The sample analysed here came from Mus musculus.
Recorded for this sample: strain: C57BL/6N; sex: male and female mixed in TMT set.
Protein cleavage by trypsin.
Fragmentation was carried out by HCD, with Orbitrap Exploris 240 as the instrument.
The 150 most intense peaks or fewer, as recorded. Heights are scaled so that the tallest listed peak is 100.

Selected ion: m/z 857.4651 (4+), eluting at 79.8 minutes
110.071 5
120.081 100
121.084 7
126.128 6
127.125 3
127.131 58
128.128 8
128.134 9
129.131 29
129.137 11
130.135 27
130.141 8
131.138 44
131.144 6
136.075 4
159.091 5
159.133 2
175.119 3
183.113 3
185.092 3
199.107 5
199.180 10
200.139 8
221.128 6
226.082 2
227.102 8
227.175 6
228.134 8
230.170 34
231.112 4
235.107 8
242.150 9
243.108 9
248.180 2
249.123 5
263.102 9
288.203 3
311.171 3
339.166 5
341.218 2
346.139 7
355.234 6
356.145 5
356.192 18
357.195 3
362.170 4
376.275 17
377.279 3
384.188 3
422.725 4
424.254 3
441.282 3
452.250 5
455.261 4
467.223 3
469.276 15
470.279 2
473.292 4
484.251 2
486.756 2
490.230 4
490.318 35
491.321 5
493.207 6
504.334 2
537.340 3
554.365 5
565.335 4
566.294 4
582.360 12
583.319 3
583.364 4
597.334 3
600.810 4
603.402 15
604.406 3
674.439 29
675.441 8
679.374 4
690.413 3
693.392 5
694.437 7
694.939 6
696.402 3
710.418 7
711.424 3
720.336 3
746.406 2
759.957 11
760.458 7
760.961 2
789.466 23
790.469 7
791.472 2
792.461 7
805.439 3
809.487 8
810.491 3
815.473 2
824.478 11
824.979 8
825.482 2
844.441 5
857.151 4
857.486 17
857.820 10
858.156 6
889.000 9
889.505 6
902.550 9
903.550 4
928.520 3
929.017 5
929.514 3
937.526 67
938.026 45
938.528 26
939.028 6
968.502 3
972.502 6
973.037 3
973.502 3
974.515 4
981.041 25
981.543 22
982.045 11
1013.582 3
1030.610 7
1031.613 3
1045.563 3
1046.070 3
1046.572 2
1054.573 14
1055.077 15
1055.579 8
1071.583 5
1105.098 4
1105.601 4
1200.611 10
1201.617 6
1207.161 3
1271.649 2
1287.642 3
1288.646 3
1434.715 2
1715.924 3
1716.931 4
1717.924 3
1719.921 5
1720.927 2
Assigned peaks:
- 120.081: imm F
- 121.084: imm F iso1
- 126.128: reporter
- 127.125: reporter
- 127.131: reporter
- 128.128: reporter
- 128.134: reporter
- 129.131: reporter
- 129.137: reporter
- 130.135: reporter
- 130.141: reporter
- 131.138: reporter
- 131.144: reporter
- 185.092: internal SP
- 199.107: internal PE-CO
- 199.180: a2+
- 200.139: internal NI-CO
- 221.128: internal FT-CO
- 227.102: internal PE
- 227.175: b2+
- 228.134: internal NI
- 230.170: tag ion
- 231.112: internal FT-H2O
- 235.107: internal FS
- 242.150: internal LQ
- 243.108: internal QN
- 249.123: internal FT
- 263.102: internal FD
- 341.218: internal IQV
- 355.234: b3+
- 356.145: internal PEE
- 356.192: internal LQN
- 357.195: internal LQN iso1
- 362.170: internal VFD
- 376.275: y1+
- 377.279: y1+ iso1
- 441.282: a4+
- 452.250: b4-NH3+
- 455.261: internal NIQV
- 469.276: b4+
- 470.279: b4+ iso1
- 473.292: y2-NH3+
- 484.251: internal QNIQ
- 490.230: internal QVFD
- 490.318: y2+
- 491.321: y2+ iso1
- 554.365: a5+
- 565.335: b5-NH3+
- 582.360: b5+
- 583.364: b5+ iso1
- 603.402: y3+
- 604.406: y3+ iso1
- 674.439: y4+
- 675.441: y4+ iso1
- 693.392: b6-NH3+
- 694.437: y8++
- 694.939: y8++ iso1
- 710.418: b6+
- 711.424: b6+ iso1
- 746.406: internal EMK(tmt)Q
- 759.957: y9++
- 760.458: y9++ iso1
- 760.961: y9++ iso2
- 789.466: y5+
- 790.469: y5+ iso1
- 791.472: y5+ iso2
- 792.461: b7-NH3+
- 809.487: b7+
- 810.491: b7+ iso1
- 815.473: y10-H2O++
- 824.478: y10++
- 824.979: y10++ iso1
- 825.482: y10++ iso2
- 844.441: internal PEEMK(tmt)
- 889.000: y11++
- 889.505: y11++ iso1
- 902.550: y6+
- 903.550: y6+ iso1
- 928.520: y12-H2O++
- 929.017: y12-NH3++
- 929.514: y12-NH3++ iso1
- 937.526: y12++
- 938.026: y12++ iso1
- 938.528: y12++ iso2
- 939.028: y12++ iso3
- 972.502: internal PEEMK(tmt)Q
- 973.502: internal PEEMK(tmt)Q iso1
- 981.041: y13++
- 981.543: y13++ iso1
- 982.045: y13++ iso2
- 1013.582: y7-NH3+
- 1030.610: y7+
- 1031.613: y7+ iso1
- 1045.563: y14-H2O++
- 1046.070: y14-H2O++ iso1
- 1046.572: y14-H2O++ iso2
- 1054.573: y14++
- 1055.077: y14++ iso1
- 1055.579: y14++ iso2
- 1071.583: b9+
- 1105.098: y15++
- 1105.601: y15++ iso1
Possible sequences:
* ILQNIQVFDFTFSPEEMK(tmt)QLDALNK(tmt), 99%
Modified residues: a TMT 6/10/11-plex tag on K18 and a TMT 6/10/11-plex tag on K25 | Elemental formula: C151[13C]8H250N34[15N]2O45S | Calculated monoisotopic mass: 3425.8311 Da | Bond coverage: 22 of 24 | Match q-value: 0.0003 | Organism: Mus musculus | Residues the ladder does not order: F8-D9